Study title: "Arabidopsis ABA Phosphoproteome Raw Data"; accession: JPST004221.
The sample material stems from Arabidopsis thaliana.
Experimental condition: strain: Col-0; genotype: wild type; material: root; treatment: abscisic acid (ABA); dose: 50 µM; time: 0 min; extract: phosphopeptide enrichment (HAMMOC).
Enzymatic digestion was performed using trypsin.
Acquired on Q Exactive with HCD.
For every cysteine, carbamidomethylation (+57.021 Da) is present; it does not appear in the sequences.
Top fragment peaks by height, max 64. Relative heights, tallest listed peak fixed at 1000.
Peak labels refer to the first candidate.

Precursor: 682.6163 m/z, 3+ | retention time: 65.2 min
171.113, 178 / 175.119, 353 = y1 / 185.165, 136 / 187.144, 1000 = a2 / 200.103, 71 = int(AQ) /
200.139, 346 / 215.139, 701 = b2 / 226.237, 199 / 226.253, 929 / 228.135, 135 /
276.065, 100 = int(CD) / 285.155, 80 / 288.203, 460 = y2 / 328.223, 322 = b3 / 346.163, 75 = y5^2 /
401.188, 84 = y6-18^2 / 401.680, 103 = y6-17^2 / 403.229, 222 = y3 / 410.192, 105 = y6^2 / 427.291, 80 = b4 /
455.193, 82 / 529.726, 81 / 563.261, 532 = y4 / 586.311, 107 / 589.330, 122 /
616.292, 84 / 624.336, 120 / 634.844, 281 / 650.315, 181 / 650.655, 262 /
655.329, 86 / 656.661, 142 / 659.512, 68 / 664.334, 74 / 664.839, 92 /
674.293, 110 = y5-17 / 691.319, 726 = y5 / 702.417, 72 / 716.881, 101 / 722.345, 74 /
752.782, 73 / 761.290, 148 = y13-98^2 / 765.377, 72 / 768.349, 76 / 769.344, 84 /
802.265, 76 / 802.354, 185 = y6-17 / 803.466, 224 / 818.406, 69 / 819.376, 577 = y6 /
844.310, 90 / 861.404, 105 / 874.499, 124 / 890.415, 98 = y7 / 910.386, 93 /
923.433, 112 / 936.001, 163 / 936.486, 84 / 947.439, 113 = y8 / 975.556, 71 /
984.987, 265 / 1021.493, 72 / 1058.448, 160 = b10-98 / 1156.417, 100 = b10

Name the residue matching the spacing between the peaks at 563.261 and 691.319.
For a gap of 128.058, the match is glutamine (Q), with residue mass 128.059.

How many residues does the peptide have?
The peptide has 17 residues.

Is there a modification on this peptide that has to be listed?
Yes. To report: phosphorylation on S7.

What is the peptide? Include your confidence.
TILVCDS(+79.97)DDGAQQCDIR (0.99)

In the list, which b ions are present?
b2, b3, b4 and b10.

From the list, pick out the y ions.
y1, y2, y3, y4, y5, y6, y7 and y8.

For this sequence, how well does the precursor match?
That is an error of +1.9 ppm, since the calculated m/z is 682.6150.

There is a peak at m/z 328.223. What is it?
m/z 328.223 is b3: the first 3 residues (TIL), charge 1+.